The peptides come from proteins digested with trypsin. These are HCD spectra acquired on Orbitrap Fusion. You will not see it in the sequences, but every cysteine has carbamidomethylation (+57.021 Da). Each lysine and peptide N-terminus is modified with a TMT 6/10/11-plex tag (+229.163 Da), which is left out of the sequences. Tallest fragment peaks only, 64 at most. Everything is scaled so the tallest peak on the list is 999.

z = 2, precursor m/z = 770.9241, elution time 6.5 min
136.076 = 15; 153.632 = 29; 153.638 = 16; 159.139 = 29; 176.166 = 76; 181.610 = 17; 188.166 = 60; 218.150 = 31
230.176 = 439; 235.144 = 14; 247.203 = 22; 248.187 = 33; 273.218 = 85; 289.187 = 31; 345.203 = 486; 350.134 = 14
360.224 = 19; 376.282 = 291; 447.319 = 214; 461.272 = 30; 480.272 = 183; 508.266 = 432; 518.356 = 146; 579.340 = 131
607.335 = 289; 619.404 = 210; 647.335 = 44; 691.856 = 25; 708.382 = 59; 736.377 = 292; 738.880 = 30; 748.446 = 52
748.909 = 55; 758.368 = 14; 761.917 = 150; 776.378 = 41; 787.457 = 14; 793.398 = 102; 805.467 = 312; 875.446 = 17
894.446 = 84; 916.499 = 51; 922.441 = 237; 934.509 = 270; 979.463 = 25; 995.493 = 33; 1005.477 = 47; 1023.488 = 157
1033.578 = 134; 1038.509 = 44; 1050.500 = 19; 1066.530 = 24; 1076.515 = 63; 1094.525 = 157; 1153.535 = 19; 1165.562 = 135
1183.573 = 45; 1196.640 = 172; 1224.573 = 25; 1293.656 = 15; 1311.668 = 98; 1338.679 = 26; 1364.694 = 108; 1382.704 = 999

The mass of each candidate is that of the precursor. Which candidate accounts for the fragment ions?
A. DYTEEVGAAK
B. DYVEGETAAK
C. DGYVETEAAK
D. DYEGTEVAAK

Candidate B. b and y ions matched in the spectrum: 10 for A, 18 for B, 11 for C and 10 for D.

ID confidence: secure, 99%
Labelled peaks:
136.076 immonium Y
345.203 b(1)
376.282 y(1)
447.319 y(2)
480.272 a(2)
508.266 b(2)
518.356 y(3)
579.340 a(3)
607.335 b(3)
619.404 y(4)
708.382 a(4)
736.377 b(4)
748.446 y(5)
761.917 prec-H2O 2+
787.457 y(6)-H2O
793.398 b(5)
805.467 y(6)
894.446 a(6)
916.499 y(7)-H2O
922.441 b(6)
934.509 y(7)
995.493 a(7)
1005.477 b(7)-H2O
1023.488 b(7)
1033.578 y(8)
1066.530 a(8)
1076.515 b(8)-H2O
1094.525 b(8)
1165.562 b(9)
1196.640 y(9)